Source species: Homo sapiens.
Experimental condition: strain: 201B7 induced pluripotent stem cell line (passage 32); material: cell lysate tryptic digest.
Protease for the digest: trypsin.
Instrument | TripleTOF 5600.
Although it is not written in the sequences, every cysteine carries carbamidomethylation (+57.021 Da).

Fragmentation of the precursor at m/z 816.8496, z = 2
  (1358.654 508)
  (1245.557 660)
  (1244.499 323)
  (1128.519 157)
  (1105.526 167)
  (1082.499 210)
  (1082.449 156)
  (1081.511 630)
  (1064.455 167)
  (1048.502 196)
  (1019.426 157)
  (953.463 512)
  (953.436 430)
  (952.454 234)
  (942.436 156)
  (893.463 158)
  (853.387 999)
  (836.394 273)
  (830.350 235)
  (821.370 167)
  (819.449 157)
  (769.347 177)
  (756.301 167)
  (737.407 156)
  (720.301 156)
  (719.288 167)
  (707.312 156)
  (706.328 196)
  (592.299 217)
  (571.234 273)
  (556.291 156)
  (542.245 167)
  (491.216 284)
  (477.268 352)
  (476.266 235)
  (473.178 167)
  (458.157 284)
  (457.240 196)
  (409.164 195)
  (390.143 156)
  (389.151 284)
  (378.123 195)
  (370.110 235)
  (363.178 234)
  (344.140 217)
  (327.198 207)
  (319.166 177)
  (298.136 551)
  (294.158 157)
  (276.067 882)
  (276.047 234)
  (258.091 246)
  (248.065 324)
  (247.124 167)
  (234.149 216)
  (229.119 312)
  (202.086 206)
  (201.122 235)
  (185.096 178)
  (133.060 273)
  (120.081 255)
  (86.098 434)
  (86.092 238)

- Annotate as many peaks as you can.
  234.149 is y2 | 476.266 is y4 | 706.328 is y6 | 853.387 is y7 | 952.454 is y8 | 1081.511 is y9 | 276.067 is b2 | 389.151 is b3 | 491.216 is int. EVFD | 86.098 is imm L/I | 120.081 is imm F

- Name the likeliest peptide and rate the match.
  DCLYEVFDDLESK (almost certain, 99%)

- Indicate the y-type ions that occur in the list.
  y2, y4, y6, y7, y8 and y9.